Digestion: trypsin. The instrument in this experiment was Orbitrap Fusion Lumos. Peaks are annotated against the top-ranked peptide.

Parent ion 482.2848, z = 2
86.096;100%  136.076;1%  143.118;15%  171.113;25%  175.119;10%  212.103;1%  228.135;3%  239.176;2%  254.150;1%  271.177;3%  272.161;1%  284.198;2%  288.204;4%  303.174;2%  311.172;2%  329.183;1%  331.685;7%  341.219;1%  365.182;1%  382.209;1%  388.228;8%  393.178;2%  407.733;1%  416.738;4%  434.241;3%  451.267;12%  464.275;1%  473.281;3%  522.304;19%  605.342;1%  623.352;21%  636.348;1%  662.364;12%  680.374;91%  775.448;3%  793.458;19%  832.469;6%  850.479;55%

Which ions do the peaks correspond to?
imm(L/I)	86.096
imm(Y)	136.076
a(2)	143.118
b(2)	171.113
y(1)	175.119
GLG internal	228.135
LGT-H2O internal	254.150
y(2)-NH3	271.177
LGT internal	272.161
b(3)	284.198
y(2)	288.204
y(5)-H2O^2	303.174
GLGT internal	329.183
y(6)-H2O^2	331.685
b(4)	341.219
y(7)-H2O^2	388.228
GTAY internal	393.178
y(8)-H2O^2	416.738
y(3)-NH3	434.241
y(3)	451.267
p-H2O^2	473.281
y(4)	522.304
y(5)-H2O	605.342
y(5)	623.352
y(6)-H2O	662.364
y(6)	680.374
y(7)-H2O	775.448
y(7)	793.458
y(8)-H2O	832.469
y(8)	850.479

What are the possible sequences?
LGLGTAYIR
ID confidence: 99%
Other contenders: none in contention